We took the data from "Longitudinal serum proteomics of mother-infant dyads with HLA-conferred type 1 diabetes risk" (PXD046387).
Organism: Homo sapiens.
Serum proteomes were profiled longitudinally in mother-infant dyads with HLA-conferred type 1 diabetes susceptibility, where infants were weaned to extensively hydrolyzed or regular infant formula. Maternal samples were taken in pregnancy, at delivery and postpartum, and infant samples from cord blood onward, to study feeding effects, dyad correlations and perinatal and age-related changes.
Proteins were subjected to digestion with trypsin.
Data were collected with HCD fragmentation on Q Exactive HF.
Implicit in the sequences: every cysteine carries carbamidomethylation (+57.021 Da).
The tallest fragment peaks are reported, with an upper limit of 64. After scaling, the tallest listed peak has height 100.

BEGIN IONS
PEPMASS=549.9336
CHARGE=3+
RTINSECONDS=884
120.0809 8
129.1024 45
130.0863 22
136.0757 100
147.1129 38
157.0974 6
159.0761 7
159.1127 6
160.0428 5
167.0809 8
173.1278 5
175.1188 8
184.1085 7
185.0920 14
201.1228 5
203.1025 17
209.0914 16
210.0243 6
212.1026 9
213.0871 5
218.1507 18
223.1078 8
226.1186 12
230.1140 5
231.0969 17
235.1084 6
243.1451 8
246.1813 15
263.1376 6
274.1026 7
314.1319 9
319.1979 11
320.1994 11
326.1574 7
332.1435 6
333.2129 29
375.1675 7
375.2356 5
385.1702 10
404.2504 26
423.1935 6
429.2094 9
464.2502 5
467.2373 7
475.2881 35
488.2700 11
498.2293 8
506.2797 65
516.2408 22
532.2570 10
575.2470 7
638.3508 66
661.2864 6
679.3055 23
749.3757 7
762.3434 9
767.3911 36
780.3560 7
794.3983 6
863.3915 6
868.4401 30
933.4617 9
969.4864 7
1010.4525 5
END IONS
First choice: NKAN[+0.9840]SYTTEYAASVK - 95%
Modifications: deamidation on N4
Elemental formula: C71H110N18O27
Mass error: +0.1 ppm
Bond coverage: 12 of 14
Protein: Immunoglobulin heavy variable 3-72 (IGHV3-72, A0A0B4J1Y9)
Species: Homo sapiens
Precursor neutral mass: 1646.779 Da
Fragment assignments: [(129.1024, "y1-H2O+"), (130.0863, "y1-NH3+"), (136.0757, "Y immonium"), (147.1129, "y1+"), (159.0761, "int. AS"), (185.0920, "int. TT-H2O"), (203.1025, "int. TT"), (212.1026, "int. AAS-H2O"), (213.0871, "int. TE-H2O"), (226.1186, "b2-NH3+"), (230.1140, "int. AAS"), (231.0969, "int. TE"), (235.1084, "int. YA"), (243.1451, "b2+"), (246.1813, "y2+"), (274.1026, "int. AN[+0.9840]S"), (314.1319, "int. TTE-H2O"), (332.1435, "int. TTE"), (333.2129, "y3+"), (404.2504, "y4+"), (429.2094, "b4+"), (475.2881, "y5+"), (498.2293, "b5-H2O+"), (516.2408, "b5+"), (638.3508, "y6+"), (679.3055, "b6+"), (749.3757, "y7-H2O+"), (762.3434, "b7-H2O+"), (767.3911, "y7+"), (780.3560, "b7+"), (863.3915, "b8-H2O+"), (868.4401, "y8+"), (969.4864, "y9+")]